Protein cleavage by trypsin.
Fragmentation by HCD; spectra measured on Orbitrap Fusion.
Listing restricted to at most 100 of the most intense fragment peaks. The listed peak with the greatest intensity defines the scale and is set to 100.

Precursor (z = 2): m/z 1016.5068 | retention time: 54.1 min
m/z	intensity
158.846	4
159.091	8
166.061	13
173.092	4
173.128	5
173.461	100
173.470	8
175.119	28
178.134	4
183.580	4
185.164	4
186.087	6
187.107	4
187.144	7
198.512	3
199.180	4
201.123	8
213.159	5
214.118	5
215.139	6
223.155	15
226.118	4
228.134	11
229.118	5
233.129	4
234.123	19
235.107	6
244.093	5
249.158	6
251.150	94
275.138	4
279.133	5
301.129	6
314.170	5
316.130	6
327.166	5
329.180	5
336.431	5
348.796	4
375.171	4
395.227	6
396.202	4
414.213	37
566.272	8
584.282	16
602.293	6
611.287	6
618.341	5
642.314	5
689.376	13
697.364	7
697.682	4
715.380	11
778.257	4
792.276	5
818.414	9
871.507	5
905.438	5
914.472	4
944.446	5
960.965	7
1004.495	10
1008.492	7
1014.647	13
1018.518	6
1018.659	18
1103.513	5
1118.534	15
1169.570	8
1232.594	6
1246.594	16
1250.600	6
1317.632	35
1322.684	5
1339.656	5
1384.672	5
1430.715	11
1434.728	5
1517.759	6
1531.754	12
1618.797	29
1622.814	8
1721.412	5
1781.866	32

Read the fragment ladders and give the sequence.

The precursor ion at m/z 1016.5068 carries charge 2+, so its neutral mass is 2030.999 Da.

Start at 19.018 (water plus a proton) and follow the y series from the C-terminus:
y1 175.119: +156.101 = R
y ion 618.341: +443.222 = an open gap
y ion 689.376: +71.035 = A
y ion 818.414: +129.038 = E
y ion 1004.495: +186.081 = W
y ion 1118.534: +114.039 = N
y ion 1246.594: +128.060 = Q
y ion 1317.632: +71.038 = A
y ion 1430.715: +113.083 = L/I
y ion 1531.754: +101.039 = T
y ion 1618.797: +87.043 = S
y ion 1781.866: +163.069 = Y
From the end of the y ladder to the whole peptide (MH+): 250.14 = maybe H + L/I; order not shown

Stepping through the b ions from the N-terminus, beginning from a proton (1.007):
b2 251.150: +250.143 = maybe H + L/I; order not shown
b3 414.213: +163.063 = Y
b5 602.293: +188.080 = maybe G + M, or S + T; order not shown
b6 715.380: +113.087 = L/I
b8 914.472: +199.092 = maybe A + Q; order not shown

These singly charged ions give only part of the sequence: {250.143}YSTLAQNWEA{443.222}R. Any L could be I.

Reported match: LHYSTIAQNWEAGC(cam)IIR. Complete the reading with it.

LH accounts for the 250.143 gap (calc. 250.143).
GC(cam)II accounts for the 443.222 gap (calc. 443.220).
The peptide's calculated mass is 2031.000 Da.

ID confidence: 0.99
Peak identities: imm. W (159.09), y1 (175.12), int. TI-CO (187.14), int. TI (215.14), a2 (223.16), b2 (251.15), int. HY (301.13), int. WE (316.13), b3-H2O (396.20), b3 (414.21), b5-H2O (584.28), b5 (602.29), y5 (618.34), y6 (689.38), b6-H2O (697.36), b6 (715.38), y7 (818.41), b8 (914.47), y8 (1004.50), y9 (1118.53), y10 (1246.59), y11 (1317.63), y12 (1430.72), y13 (1531.75), y14 (1618.80), y15 (1781.87)